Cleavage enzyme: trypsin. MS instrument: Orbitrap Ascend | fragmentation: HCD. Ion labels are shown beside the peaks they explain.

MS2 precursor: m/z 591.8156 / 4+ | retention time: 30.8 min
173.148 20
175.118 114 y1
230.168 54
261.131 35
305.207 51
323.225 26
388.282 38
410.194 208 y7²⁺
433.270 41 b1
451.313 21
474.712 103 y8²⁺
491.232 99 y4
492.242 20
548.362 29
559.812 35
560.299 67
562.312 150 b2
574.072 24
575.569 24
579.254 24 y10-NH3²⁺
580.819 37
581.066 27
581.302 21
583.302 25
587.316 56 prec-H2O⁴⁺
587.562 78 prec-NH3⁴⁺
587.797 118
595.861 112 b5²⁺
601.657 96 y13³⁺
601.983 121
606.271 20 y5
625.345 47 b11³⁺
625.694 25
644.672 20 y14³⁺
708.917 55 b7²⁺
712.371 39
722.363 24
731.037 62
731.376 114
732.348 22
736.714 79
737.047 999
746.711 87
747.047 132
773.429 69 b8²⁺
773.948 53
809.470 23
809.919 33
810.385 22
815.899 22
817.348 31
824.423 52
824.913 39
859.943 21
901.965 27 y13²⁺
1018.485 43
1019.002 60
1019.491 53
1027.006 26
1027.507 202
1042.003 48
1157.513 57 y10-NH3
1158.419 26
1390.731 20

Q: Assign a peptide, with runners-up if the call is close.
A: (tmtpro)-QEPVK(tmtpro)PEEGRDMANR
Chance of being right: 99%

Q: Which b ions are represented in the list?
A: b1, b2, b5, b7, b8 and b11.

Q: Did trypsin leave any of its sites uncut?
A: The peptide has 1, after R10.

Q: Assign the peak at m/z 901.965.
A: Peak m/z 901.965 -> y13²⁺: the last 13 residues (PVKPEEGRDMANR), charge 2+.